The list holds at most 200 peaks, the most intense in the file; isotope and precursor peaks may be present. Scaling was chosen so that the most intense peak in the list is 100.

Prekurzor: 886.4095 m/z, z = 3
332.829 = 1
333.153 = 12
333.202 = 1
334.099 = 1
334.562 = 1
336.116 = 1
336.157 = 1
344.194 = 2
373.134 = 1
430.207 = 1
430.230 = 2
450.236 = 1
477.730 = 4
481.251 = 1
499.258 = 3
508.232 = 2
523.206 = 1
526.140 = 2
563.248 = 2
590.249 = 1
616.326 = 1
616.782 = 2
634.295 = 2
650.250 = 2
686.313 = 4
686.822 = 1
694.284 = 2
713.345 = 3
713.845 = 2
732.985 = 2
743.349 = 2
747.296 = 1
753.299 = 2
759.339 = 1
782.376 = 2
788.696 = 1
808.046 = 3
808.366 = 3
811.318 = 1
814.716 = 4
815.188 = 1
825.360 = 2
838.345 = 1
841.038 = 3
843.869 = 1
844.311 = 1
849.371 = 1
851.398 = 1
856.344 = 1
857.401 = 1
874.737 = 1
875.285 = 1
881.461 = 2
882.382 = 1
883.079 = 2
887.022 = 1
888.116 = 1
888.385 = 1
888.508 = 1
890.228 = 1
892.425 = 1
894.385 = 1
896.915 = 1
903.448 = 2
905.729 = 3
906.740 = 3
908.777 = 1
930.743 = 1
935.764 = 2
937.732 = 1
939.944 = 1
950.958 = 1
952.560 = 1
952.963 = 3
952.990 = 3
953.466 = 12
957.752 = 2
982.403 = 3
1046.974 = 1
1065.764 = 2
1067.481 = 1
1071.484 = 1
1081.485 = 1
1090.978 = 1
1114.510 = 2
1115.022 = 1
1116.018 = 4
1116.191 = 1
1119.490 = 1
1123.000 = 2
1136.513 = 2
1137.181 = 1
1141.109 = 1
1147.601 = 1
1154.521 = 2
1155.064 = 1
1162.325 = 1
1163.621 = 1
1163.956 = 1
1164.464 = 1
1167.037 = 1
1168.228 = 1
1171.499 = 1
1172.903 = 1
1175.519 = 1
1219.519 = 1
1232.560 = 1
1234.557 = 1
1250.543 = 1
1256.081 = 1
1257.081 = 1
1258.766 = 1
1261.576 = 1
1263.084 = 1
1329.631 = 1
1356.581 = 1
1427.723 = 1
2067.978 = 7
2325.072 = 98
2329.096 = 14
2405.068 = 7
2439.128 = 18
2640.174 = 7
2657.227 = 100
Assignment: FANPC[+57.0215]YTQIHPTC[+57.0215]IPVSGDHQSK, 99%
Modifications: carbamidomethylation on C5 and carbamidomethylation on C13
Formula: C115H173N33O36S2
Monoisotopic mass: 2656.2162 Da
Precursor error: -3.6 ppm
Share of listed intensity explained: 62%
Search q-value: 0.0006
Observed mass: 2656.207 Da
Peptide ends: one end was not made by the enzyme
Stretches of unproven order: F1-A2, T7-Q8, I9-H10, P11-I14, V16-S17, G18-D19, H20-K23
Annotation: 333.153 is b3, 336.157 is y6++, 344.194 is y3-H2O, 430.207 is b4, 477.730 is y9++, 481.251 is y4-H2O, 499.258 is y4, 616.782 is b10++, 713.345 is y13++, 713.845 is y13++ isotope, 753.299 is b6, 843.869 is b14-NH3++, 857.401 is y8, 952.963 is y17++, 982.403 is b8, 1071.484 is b19-NH3++, 1114.510 is y19++, 1154.521 is y20-NH3++, 1232.560 is b10, 2067.978 is y18, 2325.072 is y20, 2439.128 is y21, 2657.227 is parent

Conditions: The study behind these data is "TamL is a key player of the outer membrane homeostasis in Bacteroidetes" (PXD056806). The biological material was derived from Flavobacterium johnsoniae. Outer membrane or OMV proteins digested by FASP with trypsin; nanoLC (C18 Aurora 25 cm, 60 min gradient) on timsTOF Pro with DDA-PASEF. Conditions of this sample: medium: CYE medium. The digesting enzyme was trypsin. Recorded on timsTOF Pro.